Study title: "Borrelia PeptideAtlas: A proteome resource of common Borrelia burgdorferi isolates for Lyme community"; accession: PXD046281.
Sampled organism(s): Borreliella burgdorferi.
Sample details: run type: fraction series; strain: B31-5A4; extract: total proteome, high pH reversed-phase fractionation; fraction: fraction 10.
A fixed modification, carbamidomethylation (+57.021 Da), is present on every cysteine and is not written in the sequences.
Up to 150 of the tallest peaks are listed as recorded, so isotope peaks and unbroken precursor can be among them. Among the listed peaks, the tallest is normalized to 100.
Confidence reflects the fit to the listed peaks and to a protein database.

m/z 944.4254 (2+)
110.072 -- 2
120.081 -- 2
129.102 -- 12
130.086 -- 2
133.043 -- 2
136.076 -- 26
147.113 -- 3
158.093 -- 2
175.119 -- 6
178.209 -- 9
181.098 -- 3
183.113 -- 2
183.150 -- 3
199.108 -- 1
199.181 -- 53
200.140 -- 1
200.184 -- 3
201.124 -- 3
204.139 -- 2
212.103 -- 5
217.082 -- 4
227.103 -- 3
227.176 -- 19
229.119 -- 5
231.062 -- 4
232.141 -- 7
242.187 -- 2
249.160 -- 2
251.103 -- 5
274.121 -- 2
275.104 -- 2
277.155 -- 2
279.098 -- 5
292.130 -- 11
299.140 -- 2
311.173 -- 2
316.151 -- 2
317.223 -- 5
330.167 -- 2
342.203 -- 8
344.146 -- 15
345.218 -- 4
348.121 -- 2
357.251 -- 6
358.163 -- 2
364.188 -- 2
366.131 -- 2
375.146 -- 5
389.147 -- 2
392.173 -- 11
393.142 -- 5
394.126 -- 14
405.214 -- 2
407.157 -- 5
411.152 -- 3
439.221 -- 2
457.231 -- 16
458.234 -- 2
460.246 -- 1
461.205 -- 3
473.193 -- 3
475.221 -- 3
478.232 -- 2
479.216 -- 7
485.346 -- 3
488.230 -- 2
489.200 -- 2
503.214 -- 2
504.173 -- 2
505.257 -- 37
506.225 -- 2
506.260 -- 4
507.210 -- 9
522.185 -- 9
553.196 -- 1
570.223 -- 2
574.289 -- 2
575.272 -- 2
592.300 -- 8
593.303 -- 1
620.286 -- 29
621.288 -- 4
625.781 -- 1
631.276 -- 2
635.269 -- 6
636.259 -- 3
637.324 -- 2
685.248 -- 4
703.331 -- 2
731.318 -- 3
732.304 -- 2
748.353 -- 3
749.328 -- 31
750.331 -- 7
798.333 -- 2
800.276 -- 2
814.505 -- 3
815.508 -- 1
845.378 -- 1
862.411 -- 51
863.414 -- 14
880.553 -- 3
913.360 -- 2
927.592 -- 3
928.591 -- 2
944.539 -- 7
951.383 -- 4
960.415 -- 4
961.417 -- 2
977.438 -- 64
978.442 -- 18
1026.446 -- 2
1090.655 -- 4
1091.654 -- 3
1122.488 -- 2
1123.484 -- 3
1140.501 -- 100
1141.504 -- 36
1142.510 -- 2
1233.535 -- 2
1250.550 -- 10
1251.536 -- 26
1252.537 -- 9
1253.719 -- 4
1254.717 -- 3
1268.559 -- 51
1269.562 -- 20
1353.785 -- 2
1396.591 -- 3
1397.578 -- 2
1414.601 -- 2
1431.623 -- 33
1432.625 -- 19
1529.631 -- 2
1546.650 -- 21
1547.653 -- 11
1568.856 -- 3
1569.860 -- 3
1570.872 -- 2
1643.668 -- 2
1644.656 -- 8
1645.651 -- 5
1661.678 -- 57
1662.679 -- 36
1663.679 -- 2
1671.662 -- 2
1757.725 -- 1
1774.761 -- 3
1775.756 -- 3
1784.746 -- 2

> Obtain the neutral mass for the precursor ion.
Using (m/z − 1.00728) × 2, the mass is 1886.836 Da.

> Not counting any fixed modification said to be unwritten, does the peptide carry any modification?
None to report.

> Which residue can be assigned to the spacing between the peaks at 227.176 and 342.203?
Observed difference: 115.027. Matching residue: aspartate (D). Residue mass: 115.027.

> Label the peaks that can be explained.
175.119: y1, 232.141: y2, 392.173: y3, 505.257: y4, 749.328: y6, 862.411: y7, 977.438: y8, 1140.501: y9, 1431.623: y11, 1546.650: y12, 1661.678: y13, 1774.761: y14, 227.176: b2, 342.203: b3, 457.231: b4, 748.353: b6, 1026.446: b8, 158.093: y1-NH3, 375.146: y3-NH3, 488.230: y4-NH3, 732.304: y6-NH3, 845.378: y7-NH3, 960.415: y8-NH3, 1123.484: y9-NH3, 625.781: y10-H2O++, 1414.601: y11-NH3, 1529.631: y12-NH3, 1643.668: y13-H2O, 1644.656: y13-NH3, 1757.725: y14-NH3, 439.221: b4-H2O, 1250.550: b10-H2O, 1251.536: b10-NH3, 199.181: a2, 201.124: int ID-CO, 229.119: int ID, 231.062: int DD, 251.103: int DY-CO, 274.121: int LC, 279.098: int DY, 292.130: int YQ, 344.146: int IDD, 358.163: int DIE, 389.147: int DLC, 394.126: int DDY, 407.157: int DYQ, 473.193: int DIED, 507.210: int IDDY, 522.185: int DDYQ, 570.223: int DYQY, 133.043: imm C(cam), 136.076: imm Y, 200.184: a2 isotope, 458.234: b4 isotope, 506.260: y4 isotope, 750.331: y6 isotope, 863.414: y7 isotope, 961.417: y8-NH3 isotope, 978.442: y8 isotope, 1141.504: y9 isotope, 1142.510: y9 2nd isotope, 1252.537: b10-NH3 isotope, 1432.625: y11 isotope, 1547.653: y12 isotope, 1645.651: y13-NH3 isotope, 1662.679: y13 isotope, 1663.679: y13 2nd isotope, 1775.756: y14 isotope

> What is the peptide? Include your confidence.
IIDDYQYDIEDLCGR
Match probability: 99%
Not ruled out: none

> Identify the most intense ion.
m/z 1140.501 is assigned as y9, that is, the last 9 residues (YDIEDLCGR), charge 1+.

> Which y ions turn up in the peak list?
y1, y2, y3, y4, y6, y7, y8, y9, y11, y12, y13 and y14.

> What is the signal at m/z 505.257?
The ion at m/z 505.257 is y4, corresponding to the last 4 residues (LCGR), charge 1+.